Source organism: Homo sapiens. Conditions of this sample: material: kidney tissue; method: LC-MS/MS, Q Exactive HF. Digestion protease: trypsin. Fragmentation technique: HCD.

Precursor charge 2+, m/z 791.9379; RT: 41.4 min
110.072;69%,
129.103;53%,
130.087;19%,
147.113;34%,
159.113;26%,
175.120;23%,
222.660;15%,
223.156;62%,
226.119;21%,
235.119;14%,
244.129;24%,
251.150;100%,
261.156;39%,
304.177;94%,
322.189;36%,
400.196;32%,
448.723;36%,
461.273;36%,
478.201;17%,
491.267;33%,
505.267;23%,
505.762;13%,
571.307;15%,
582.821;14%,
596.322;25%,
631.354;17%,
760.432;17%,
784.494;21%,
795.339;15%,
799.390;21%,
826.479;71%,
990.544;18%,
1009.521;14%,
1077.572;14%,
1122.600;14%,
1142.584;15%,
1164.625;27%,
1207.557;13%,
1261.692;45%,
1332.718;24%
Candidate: HLAPHENPIISLNK
Match confidence: 99%
Alternatives: none in contention
Modified residues: none | Calculated mass: 1581.8627 Da | Precursor error: -0.9 ppm | Measured neutral mass: 1581.861 Da | Order not fixed by the main ion series: H1-L2, H5-N7, S11-L12
Identified fragments: 110.07 immonium H, 129.10 y1-18, 130.09 y1-17, 147.11 y1, 223.16 a2, 235.12 PH internal, 244.13 y2-17, 251.15 b2, 261.16 y2, 304.18 b3-18, 322.19 b3, 400.20 b7^2, 448.72 b8^2, 461.27 y4, 505.27 b9^2, 582.82 y10^2, 596.32 b11-18^2, 631.35 y11^2, 784.49 y7, 799.39 b7, 1009.52 b9, 1122.60 b10, 1261.69 y11, 1332.72 y12